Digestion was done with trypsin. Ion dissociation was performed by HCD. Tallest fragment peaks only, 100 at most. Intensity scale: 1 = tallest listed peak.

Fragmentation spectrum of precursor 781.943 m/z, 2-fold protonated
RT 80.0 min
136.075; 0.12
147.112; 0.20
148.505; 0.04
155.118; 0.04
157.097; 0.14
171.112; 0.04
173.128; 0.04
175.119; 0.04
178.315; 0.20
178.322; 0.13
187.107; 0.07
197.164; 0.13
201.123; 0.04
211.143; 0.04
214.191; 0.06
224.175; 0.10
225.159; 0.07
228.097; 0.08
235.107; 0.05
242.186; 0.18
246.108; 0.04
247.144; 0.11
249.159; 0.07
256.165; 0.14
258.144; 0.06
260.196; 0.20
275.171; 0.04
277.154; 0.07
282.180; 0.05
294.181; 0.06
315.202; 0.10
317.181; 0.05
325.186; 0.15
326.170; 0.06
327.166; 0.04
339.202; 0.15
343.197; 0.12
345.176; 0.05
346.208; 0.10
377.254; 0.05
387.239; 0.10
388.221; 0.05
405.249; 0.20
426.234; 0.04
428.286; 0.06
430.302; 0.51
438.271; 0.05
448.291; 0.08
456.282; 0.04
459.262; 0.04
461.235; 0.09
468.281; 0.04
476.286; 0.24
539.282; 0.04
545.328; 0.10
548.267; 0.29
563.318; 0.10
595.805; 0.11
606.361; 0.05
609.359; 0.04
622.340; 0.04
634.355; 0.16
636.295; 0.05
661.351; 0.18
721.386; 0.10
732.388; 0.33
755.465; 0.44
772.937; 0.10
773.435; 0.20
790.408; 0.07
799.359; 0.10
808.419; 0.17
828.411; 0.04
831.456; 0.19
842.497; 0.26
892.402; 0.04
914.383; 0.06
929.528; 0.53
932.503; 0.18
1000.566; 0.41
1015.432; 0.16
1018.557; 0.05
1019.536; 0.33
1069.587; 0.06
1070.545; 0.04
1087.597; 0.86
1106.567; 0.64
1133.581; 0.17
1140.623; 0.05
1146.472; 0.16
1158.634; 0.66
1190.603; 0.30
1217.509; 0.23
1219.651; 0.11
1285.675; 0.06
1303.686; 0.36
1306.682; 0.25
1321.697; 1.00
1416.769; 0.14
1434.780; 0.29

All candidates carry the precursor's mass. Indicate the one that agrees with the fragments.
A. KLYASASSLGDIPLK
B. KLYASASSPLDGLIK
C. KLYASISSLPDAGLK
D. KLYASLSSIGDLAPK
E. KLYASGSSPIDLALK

B, sequence KLYASASSPLDGLIK.

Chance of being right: 99%
Fragment annotation:
- 1321.697: y13+
- 1087.597: y11+
- 1158.634: y12+
- 929.528: y9+
- 430.302: y4+
- 755.465: y7+
- 1000.566: y10+
- 1303.686: b13+
- 1190.603: b12+
- 1434.780: y14+
- 842.497: y8+
- 476.286: b4+
- 773.435: precursor-NH3++
- 260.196: y2+
- 147.112: y1+
- 405.249: b3+
- 242.186: b2+
- 661.351: y13++
- 1133.581: b11+
- 808.419: b8+
- 634.355: b6+
- 1416.769: b14+
- 136.075: imm. Y
- 595.805: b12++
- 721.386: b7+
- 387.239: b3-H2O+
- 772.937: precursor-H2O++
- 545.328: y5+
- 224.175: b2-H2O+
- 563.318: b5+
- 448.291: a4+
- 228.097: int. SAS-H2O
- 790.408: b8-H2O+
- 277.154: int. LY
- 249.159: int. LY-CO
- 225.159: b2-NH3+
- 1069.587: y11-H2O+
- 1285.675: b13-H2O+
- 214.191: a2+
- 326.170: int. PLD
- 377.254: a3+
- 388.221: b3-NH3+
- 1018.557: b10+
- 606.361: a6+
- 235.107: int. YA
- 1140.623: y12-H2O+
- 211.143: int. PL
- 171.112: int. GL
- 459.262: b4-NH3+
- 246.108: int. SAS
- 609.359: int. PLDGLI